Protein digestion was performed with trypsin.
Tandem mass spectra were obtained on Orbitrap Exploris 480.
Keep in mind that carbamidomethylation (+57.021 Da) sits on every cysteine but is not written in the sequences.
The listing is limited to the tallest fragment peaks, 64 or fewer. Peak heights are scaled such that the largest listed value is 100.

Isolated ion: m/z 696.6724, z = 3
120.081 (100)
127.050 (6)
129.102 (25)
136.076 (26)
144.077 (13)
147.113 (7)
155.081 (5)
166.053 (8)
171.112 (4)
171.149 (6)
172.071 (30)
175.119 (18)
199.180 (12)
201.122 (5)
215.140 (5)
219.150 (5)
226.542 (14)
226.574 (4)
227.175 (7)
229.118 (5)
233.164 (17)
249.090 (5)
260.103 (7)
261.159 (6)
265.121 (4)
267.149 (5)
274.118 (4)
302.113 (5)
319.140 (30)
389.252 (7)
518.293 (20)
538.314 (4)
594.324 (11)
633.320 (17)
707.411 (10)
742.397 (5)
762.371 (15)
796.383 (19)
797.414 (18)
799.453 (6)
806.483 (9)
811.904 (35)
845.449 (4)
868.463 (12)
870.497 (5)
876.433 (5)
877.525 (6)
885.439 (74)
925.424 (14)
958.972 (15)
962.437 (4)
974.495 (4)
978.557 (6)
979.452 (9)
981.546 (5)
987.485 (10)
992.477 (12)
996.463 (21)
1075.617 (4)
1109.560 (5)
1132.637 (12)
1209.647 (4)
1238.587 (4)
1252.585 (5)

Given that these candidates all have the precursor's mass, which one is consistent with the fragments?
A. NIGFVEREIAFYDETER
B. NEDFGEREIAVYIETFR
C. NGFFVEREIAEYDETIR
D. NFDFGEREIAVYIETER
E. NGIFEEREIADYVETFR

Selected: C, NGFFVEREIAEYDETIR.

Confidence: confident, 99%
Annotation: 175.119 [y1], 389.252 [y3], 518.293 [y4], 633.320 [y5], 796.383 [y6], 925.424 [y7], 996.463 [y8], 1238.587 [y10], 762.371 [y12^2], 811.904 [y13^2], 885.439 [y14^2], 958.972 [y15^2], 987.485 [y16^2], 172.071 [b2], 319.140 [b3], 876.433 [y14-H2O^2], 302.113 [b3-NH3], 962.437 [b8-NH3], 144.077 [a2], 201.122 [VE-CO internal], 215.140 [TI internal], 229.118 [VE internal], 120.081 [imm. F], 136.076 [imm. Y]